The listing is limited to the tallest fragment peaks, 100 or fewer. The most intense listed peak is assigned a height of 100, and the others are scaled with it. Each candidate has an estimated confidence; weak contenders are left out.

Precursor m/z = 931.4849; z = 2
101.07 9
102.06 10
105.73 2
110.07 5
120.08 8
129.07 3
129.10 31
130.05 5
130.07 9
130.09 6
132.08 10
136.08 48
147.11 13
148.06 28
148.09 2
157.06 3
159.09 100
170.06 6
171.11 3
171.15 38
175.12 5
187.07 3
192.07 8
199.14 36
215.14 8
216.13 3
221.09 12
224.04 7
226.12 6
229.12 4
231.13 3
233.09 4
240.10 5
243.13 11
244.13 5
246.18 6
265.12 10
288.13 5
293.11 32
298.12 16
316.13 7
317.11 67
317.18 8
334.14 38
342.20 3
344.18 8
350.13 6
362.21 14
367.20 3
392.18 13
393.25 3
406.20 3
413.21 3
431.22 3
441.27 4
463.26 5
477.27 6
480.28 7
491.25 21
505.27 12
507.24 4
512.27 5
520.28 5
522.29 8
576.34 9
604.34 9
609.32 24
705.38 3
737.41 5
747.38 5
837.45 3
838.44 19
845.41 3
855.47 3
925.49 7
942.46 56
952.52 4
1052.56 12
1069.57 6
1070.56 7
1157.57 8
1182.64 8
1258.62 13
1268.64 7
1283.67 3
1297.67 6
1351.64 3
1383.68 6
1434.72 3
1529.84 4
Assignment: not identified
Precursor neutral mass: 1860.955 Da

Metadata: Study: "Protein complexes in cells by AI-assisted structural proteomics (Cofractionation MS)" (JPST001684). The sample derives from Bacillus subtilis subsp. subtilis str. 168. The proteins were cleaved with trypsin. Which instrument? Q Exactive.